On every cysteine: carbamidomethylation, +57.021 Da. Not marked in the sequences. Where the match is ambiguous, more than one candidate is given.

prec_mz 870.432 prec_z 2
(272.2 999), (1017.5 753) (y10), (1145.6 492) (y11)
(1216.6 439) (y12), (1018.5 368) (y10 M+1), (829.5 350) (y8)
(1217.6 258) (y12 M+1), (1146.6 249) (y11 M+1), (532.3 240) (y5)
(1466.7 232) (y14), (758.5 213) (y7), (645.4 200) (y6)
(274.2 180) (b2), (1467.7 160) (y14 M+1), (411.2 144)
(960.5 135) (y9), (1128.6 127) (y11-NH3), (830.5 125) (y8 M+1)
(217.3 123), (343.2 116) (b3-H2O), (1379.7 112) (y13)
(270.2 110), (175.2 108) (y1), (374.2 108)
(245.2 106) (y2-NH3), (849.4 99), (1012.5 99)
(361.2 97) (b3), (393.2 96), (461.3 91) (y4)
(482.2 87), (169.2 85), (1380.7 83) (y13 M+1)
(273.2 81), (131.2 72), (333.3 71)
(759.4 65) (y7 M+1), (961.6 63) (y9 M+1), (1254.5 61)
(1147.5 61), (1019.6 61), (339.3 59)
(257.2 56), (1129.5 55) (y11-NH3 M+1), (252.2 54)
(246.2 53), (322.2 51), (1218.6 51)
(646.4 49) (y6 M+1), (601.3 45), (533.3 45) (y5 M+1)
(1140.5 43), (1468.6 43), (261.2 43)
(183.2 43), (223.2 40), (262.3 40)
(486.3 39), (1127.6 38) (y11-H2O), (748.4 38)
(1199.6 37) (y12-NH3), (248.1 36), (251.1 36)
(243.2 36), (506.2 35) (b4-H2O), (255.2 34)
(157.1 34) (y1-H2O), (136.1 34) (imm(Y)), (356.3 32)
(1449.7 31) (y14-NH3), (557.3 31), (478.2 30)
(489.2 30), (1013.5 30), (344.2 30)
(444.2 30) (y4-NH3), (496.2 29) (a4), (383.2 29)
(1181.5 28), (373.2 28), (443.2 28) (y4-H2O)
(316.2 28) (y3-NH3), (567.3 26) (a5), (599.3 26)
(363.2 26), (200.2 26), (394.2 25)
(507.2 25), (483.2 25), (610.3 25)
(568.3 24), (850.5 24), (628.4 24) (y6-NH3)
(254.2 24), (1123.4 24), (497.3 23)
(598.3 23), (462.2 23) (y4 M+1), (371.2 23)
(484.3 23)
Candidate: ICSYAQGMALLAQASR [secure, 99%]
Mods: only the fixed ones
Calculated monoisotopic mass: 1738.8495 Da
Cleavages seen: 12 of 15
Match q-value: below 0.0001
Protein: 6-phosphogluconate dehydrogenase, decarboxylating (Tery_1834, Q114I4)

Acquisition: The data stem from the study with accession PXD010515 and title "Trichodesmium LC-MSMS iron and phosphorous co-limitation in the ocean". Species of origin: Trichodesmium erythraeum IMS101. Sample conditions: strain: IMS101. The digest was prepared with trypsin. Run on Orbitrap Fusion. The fragment scans are low resolution (about ±0.5 m/z).